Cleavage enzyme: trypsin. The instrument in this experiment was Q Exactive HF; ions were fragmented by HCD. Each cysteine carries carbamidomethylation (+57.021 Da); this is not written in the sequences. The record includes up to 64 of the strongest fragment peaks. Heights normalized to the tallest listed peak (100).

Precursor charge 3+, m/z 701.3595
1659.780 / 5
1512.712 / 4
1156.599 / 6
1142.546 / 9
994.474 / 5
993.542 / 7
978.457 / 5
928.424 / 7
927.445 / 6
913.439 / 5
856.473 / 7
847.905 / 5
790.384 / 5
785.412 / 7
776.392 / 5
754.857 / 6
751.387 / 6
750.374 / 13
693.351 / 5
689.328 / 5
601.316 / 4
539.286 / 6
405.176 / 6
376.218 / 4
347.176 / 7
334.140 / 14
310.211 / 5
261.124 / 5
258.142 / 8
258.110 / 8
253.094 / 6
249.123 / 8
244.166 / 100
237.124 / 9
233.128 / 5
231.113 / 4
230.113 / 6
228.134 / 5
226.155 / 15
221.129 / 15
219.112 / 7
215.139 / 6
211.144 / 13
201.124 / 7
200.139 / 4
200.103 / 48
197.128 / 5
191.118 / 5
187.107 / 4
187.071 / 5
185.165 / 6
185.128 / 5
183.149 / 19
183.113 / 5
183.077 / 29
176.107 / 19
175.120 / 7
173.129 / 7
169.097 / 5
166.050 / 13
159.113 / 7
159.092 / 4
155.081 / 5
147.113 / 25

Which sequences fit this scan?
AQFADALTQYHAAIELDPK (confident)

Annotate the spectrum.
y1+ +K	147.113
y2+ +P	244.166
y5+ +ELD	601.316
y8+ +AAI	856.473
y9+ +H	993.542
y10+ +Y	1156.599
y12++ +TQ	693.351
y14++ +AL	785.412
b2+ +AQ	200.103
b3+ +F	347.176
b14++	751.387
y2-H2O+	226.155
b2-NH3+	183.077
AL internal	185.128
AD internal	187.071
FA-CO internal	191.118
LT-H2O internal	197.128
LT internal	215.139
FA internal	219.112
TQ internal	230.113
ADA internal	258.110
FAD internal	334.140
FADA internal	405.176

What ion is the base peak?
Peak at m/z 244.166, assigned y2+: the last 2 residues (PK), charge 1+.